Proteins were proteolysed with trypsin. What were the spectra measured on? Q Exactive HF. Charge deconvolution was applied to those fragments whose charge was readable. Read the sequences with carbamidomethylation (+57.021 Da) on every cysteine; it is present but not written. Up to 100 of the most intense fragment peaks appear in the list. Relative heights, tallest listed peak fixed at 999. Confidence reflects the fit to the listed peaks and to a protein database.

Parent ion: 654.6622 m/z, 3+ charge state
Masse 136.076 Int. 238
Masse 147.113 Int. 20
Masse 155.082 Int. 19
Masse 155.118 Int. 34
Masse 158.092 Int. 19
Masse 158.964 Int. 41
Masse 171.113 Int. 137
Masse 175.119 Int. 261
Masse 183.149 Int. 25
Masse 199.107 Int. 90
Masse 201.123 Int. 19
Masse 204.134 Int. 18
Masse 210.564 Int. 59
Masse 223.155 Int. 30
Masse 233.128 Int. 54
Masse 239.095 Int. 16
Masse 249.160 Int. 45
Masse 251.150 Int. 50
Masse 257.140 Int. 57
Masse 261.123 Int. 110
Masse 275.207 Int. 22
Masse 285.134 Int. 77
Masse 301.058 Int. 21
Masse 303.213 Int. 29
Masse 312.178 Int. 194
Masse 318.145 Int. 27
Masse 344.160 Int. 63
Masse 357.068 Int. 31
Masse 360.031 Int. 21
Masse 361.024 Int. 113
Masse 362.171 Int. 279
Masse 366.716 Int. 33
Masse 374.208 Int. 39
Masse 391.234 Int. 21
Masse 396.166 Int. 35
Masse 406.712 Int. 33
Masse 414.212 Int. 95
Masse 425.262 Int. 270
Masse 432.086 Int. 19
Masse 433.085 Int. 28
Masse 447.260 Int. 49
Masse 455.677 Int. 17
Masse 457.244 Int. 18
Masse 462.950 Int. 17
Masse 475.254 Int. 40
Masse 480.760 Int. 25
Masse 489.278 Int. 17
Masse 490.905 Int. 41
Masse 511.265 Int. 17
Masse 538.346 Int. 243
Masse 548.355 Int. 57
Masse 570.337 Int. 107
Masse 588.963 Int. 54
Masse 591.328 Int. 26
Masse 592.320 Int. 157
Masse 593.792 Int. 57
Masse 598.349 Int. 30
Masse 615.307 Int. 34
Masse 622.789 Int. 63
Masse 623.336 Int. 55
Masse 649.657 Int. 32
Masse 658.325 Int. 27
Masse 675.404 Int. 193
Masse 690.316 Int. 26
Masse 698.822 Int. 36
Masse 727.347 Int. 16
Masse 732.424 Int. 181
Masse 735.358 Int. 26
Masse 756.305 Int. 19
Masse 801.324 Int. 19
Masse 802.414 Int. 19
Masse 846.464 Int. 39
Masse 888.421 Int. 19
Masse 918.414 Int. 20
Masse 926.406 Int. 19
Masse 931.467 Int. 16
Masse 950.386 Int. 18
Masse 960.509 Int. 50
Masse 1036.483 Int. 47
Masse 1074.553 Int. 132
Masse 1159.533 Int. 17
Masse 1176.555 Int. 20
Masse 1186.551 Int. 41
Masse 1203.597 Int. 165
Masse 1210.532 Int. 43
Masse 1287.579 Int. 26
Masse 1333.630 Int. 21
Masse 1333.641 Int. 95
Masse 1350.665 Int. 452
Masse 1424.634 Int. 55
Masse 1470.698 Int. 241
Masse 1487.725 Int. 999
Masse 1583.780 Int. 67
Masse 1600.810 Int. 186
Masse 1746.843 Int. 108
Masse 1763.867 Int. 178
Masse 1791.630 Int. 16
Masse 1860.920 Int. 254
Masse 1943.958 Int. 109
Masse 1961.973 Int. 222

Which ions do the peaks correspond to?
136.076 immonium Y | 158.092 y1-NH3 | 171.113 a2 | 175.119 y1 | 199.107 b2 | 223.155 int IH-CO | 233.128 int PY-CO | 251.150 int IH | 257.140 int HF-CO | 261.123 int PY | 285.134 int HF | 312.178 y2 | 344.160 b3-H2O | 362.171 b3 | 366.716 y6++ | 374.208 int PYI | 414.212 int YIH | 425.262 y3 | 447.260 a4 | 457.244 b4-H2O | 475.254 b4 | 480.760 y8++ | 511.265 int PYIH | 538.346 y4 | 593.792 y10-NH3++ | 675.404 y5 | 732.424 y6 | 735.358 y12-H2O++ | 846.464 y7 | 888.421 b7 | 960.509 y8 | 1074.553 y9 | 1203.597 y10 | 1287.579 b11 | 1333.641 y11-NH3 | 1350.665 y11 | 1424.634 b12 | 1470.698 y12-NH3 | 1487.725 y12 | 1583.780 y13-NH3 | 1600.810 y13 | 1746.843 y14-NH3 | 1763.867 y14 | 1860.920 y15 | 1961.973 parent

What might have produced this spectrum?
TPYIHFENNNGHIIHR (99%)